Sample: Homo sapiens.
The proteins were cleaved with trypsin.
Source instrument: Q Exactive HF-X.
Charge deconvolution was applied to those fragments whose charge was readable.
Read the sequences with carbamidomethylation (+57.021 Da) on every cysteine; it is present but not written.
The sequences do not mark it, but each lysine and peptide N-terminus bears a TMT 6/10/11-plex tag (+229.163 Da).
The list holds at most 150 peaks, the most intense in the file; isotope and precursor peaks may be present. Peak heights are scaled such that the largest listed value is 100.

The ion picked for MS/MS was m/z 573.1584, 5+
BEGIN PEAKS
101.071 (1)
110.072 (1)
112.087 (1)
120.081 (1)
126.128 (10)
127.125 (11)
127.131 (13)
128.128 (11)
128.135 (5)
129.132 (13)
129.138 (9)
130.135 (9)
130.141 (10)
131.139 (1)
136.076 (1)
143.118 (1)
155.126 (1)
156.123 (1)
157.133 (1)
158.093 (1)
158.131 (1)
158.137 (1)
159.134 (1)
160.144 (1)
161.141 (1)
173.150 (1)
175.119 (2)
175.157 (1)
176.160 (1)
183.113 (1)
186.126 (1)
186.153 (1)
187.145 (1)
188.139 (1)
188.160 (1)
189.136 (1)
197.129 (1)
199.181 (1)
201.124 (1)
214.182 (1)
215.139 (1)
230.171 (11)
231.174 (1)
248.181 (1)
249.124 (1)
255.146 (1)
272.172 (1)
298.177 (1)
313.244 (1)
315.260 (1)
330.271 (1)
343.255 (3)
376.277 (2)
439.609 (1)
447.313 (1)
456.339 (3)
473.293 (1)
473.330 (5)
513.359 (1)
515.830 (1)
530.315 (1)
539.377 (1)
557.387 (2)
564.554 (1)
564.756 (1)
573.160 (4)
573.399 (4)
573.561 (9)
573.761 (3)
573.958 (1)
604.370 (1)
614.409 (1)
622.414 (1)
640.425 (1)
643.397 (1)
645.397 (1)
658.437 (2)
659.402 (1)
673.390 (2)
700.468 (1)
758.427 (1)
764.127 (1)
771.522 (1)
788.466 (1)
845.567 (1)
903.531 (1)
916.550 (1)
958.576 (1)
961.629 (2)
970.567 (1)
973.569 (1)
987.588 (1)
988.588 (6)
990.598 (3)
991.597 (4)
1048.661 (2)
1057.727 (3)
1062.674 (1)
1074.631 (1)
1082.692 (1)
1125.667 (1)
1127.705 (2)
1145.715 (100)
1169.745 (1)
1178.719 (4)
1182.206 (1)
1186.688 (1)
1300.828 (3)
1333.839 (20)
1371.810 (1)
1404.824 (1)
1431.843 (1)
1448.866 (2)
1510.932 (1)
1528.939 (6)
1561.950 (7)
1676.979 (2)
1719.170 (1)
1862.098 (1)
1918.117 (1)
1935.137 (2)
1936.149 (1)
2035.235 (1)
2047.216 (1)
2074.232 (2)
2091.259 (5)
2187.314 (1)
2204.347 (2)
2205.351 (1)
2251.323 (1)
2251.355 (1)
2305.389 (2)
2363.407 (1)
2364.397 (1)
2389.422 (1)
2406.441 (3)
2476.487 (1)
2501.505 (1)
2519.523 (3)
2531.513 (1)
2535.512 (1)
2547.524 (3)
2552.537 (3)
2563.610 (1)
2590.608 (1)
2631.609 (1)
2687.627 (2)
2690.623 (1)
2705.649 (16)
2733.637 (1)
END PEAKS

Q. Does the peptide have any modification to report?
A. None.

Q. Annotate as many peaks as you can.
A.
* 112.087 = imm(R-17)
* 120.081 = imm(F)
* 126.128 = tag reporter
* 127.125 = tag reporter
* 127.131 = tag reporter
* 128.128 = tag reporter
* 128.135 = tag reporter
* 129.132 = tag reporter
* 129.138 = tag reporter
* 130.135 = tag reporter
* 130.141 = tag reporter
* 131.139 = tag reporter
* 158.093 = y1-17
* 175.119 = y1
* 230.171 = tag ion
* 231.174 = tag ion iso1
* 255.146 = y2-17
* 272.172 = y2
* 315.260 = a1
* 343.255 = b1
* 456.339 = b2
* 530.315 = internal-GKD
* 539.377 = b3-18
* 557.387 = b3
* 573.160 = precursor^5
* 640.425 = b4-18
* 643.397 = internal-IGKD
* 658.437 = b4
* 700.468 = y4
* 771.522 = b5
* 1057.727 = y5
* 1169.745 = y6-17
* 1300.828 = b8
* 1333.839 = y7
* 1431.843 = y8-17
* 1448.866 = y8
* 1510.932 = b10-18
* 1528.939 = b10
* 1561.950 = y9
* 1676.979 = y10
* 2074.232 = y12-17
* 2091.259 = y12
* 2187.314 = y13-17
* 2204.347 = y13
* 2205.351 = y13 iso1
* 2305.389 = y14
* 2389.422 = y15-17
* 2406.441 = y15
* 2501.505 = y16-18
* 2519.523 = y16
* 2590.608 = b15

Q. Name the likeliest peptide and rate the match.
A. LLTTIGKDLDFEKAKPR 0.99

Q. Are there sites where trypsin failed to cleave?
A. Missed sites: 2, after K7 and K13.